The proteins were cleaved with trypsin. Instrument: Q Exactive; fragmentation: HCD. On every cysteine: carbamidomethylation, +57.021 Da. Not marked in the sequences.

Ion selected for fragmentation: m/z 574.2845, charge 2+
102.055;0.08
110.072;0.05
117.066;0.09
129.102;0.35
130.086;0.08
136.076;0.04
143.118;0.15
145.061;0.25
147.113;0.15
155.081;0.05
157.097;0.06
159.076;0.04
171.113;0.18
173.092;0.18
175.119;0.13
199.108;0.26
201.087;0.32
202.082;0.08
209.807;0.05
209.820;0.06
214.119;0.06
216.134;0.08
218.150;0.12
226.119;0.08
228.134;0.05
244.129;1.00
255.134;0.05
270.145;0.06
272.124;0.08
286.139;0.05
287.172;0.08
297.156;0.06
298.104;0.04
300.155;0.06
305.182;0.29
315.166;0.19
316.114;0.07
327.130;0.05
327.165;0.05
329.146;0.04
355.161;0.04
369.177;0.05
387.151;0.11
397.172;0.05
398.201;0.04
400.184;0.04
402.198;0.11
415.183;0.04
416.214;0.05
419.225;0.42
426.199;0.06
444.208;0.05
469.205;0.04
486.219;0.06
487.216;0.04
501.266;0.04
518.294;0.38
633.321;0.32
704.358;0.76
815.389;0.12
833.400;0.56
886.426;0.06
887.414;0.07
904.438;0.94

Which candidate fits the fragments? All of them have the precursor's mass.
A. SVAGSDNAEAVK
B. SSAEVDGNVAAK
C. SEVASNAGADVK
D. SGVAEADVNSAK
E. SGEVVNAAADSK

D

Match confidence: 99%
Annotation:
147.113,y1
218.150,y2
305.182,y3
419.225,y4
518.294,y5
633.321,y6
704.358,y7
833.400,y8
904.438,y9
145.061,b2
244.129,b3
315.166,b4
444.208,b5
129.102,y1-H2O
130.086,y1-NH3
287.172,y3-H2O
402.198,y4-NH3
501.266,y5-NH3
815.389,y8-H2O
886.426,y9-H2O
887.414,y9-NH3
226.119,b3-H2O
297.156,b4-H2O
426.199,b5-H2O
117.066,a2
216.134,a3
416.214,a5
143.118,internal-VA-CO
157.097,internal-GV
159.076,internal-SA
171.113,internal-VA
173.092,internal-AE-CO
201.087,internal-AE
202.082,internal-NS
214.119,internal-VN
228.134,internal-GVA
272.124,internal-AEA
286.139,internal-ADV
298.104,internal-EAD-H2O
300.155,internal-VAE
316.114,internal-EAD
329.146,internal-DVN
387.151,internal-AEAD
400.184,internal-ADVN
415.183,internal-EADV
102.055,immonium E